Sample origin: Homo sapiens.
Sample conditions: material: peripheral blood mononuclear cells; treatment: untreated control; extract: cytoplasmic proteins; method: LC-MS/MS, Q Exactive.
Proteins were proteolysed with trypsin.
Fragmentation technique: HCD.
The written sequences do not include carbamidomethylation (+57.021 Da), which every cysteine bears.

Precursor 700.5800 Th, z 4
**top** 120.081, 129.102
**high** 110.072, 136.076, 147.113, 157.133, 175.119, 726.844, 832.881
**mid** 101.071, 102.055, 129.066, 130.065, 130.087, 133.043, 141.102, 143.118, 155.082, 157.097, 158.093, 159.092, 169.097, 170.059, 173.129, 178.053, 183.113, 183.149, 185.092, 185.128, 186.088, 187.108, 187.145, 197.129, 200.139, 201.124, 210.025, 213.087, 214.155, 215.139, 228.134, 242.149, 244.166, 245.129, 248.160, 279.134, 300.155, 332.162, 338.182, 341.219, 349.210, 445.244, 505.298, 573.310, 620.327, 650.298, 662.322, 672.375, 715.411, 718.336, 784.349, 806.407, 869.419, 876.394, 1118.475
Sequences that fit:
#1 SPFLQVFN[Deamidated]NSPDESSYYRHHFAR | 40%
#2 SPFLQVFNN[Deamidated]SPDESSYYRHHFAR | 35%
#3 SPFLQVFNNSPDESSYYRHHFAR isolated at M+1 | 20%
Precursor neutral mass: 2798.291 Da
Ions assigned (top candidate): 120.081 imm(F); 832.881 y13 2+; 136.076 imm(Y); 175.119 y1; 110.072 imm(H); 726.844 y11 2+; 185.092 b2; 806.407 y6-NH3; 784.349 y12 2+; 213.087 internal PD; 242.149 internal LQ; 662.322 y10 2+; 101.071 imm(Q); 102.055 imm(E); 157.097 a2; 332.162 b3; 341.219 internal LQV; 200.139 internal QV-CO; 672.375 b6; 573.310 b5; 876.394 y14 2+; 718.336 y11-NH3 2+; 245.129 internal PF; 228.134 internal QV; 214.155 internal LQ-CO; 158.093 y1-NH3; 445.244 b4